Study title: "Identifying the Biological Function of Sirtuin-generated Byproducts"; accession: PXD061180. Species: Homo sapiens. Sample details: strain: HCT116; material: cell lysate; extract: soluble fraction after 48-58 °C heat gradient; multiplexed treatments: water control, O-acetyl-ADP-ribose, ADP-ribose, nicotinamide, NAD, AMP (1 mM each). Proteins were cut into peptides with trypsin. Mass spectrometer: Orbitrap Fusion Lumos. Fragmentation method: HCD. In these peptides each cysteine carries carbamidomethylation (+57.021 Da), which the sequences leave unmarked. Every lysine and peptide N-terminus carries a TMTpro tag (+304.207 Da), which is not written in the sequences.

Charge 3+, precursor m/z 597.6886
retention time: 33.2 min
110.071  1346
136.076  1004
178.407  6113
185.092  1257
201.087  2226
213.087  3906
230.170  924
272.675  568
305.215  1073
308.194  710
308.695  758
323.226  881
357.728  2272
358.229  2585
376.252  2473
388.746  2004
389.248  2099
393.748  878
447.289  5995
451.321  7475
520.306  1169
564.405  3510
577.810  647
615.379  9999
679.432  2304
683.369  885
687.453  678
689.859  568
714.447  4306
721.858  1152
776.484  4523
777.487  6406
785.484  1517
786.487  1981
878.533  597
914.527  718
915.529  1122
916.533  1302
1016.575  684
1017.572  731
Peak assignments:
451.321: y1
564.405: y2
679.432: y3
776.484: y4
388.746: y4²⁺
376.252: b1
447.289: b2
615.379: b4
714.447: b5
785.484: b6
914.527: b7
185.092: int. PD-CO
201.087: int. AE
213.087: int. PD
305.215: whole tag
Rank 1: AAPAVAETPDIK (confidence 99%)
Mods: only the fixed ones
Elemental formula: C68[13C]14H137N15[15N]4O24
Theoretical neutral mass: 1790.0435 Da
Precursor error: +0.3 ppm
Bonds covered: 10 of 11
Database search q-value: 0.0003
Taxon: Homo sapiens
Peptide ends: one end was not made by the enzyme
Order not fixed by the main ion series: P3-A4